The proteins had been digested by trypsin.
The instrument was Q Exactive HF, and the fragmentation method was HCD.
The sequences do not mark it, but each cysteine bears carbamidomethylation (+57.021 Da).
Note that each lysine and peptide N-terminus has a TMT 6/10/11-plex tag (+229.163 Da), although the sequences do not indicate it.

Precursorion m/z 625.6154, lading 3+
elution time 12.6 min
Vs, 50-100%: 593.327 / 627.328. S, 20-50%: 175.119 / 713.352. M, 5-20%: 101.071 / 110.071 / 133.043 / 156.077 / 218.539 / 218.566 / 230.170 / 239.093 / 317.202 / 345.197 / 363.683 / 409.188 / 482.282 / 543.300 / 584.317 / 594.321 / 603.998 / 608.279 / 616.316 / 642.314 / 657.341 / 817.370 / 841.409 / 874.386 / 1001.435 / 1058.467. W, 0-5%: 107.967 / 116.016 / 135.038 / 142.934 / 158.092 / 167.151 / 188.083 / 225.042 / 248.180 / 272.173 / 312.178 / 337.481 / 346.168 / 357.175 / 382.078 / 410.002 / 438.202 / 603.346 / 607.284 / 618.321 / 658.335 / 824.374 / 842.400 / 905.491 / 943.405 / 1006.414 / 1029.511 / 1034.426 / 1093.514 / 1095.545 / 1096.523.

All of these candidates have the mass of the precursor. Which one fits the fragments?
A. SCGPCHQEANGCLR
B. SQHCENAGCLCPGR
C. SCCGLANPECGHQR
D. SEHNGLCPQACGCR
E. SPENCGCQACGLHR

Answer: E

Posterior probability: 0.99
Peak assignments: 101.071 (imm(Q)), 110.071 (imm(H)), 133.043 (imm(C(cam))), 158.092 (y1-NH3+), 175.119 (y1+), 230.170 (tag ion), 312.178 (y2+), 317.202 (b1+), 357.175 (y6++), 482.282 (y4+), 543.300 (b3+), 642.314 (y5+), 657.341 (b4+), 713.352 (y6+), 817.370 (b5+), 824.374 (y7-NH3+), 841.409 (y7+), 874.386 (b6+), 1001.435 (y8+), 1034.426 (b7+), 1058.467 (y9+)